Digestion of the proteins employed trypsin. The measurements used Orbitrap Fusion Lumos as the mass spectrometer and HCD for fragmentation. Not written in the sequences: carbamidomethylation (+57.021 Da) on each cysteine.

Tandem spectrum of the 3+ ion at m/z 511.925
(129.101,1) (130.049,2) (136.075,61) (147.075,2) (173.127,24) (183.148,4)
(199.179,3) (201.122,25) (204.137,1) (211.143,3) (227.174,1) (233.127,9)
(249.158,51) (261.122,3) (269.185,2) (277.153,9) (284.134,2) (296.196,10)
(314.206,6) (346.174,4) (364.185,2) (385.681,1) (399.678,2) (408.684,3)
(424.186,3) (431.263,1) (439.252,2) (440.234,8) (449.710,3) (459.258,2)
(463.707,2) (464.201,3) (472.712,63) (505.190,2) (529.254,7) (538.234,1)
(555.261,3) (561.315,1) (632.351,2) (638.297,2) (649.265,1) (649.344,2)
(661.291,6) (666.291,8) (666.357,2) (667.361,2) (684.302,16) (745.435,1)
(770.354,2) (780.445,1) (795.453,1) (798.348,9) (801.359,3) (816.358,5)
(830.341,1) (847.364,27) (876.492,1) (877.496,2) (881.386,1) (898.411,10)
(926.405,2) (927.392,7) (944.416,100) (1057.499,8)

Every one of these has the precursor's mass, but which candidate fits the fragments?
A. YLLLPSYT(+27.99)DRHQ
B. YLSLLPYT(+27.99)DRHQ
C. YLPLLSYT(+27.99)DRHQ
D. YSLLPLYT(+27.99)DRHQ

B, namely YLSLLPYT(+27.99)DRHQ. b and y ions matched in the spectrum: 8 for A, 13 for B, 8 for C and 10 for D.

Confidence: 90%
Matched peaks:
y1: 147.08
y2: 284.13
y3: 440.23
y4: 555.26
y5: 684.30
y6: 847.36
y6²⁺: 424.19
y7: 944.42
y7²⁺: 472.71
y8: 1057.50
y8²⁺: 529.25
b2: 277.15
b3: 364.19
y1-NH3: 130.05
y4-NH3: 538.23
y5-H2O: 666.29
y6-NH3: 830.34
y7-H2O: 926.41
y7-NH3: 927.39
y7-H2O²⁺: 463.71
y7-NH3²⁺: 464.20
b3-H2O: 346.17
b4-H2O: 459.26
a2: 249.16
int. LS-CO: 173.13
int. LP-CO: 183.15
int. LL-CO: 199.18
int. LS: 201.12
int. LP: 211.14
int. LL: 227.17
int. PY-CO: 233.13
int. PY: 261.12
int. LSL-H2O: 296.20
int. LSL: 314.21
int. PYT(+27.99)D: 505.19
int. PYT(+27.99)DR: 661.29
int. PYT(+27.99)DRH: 798.35
imm(Y): 136.08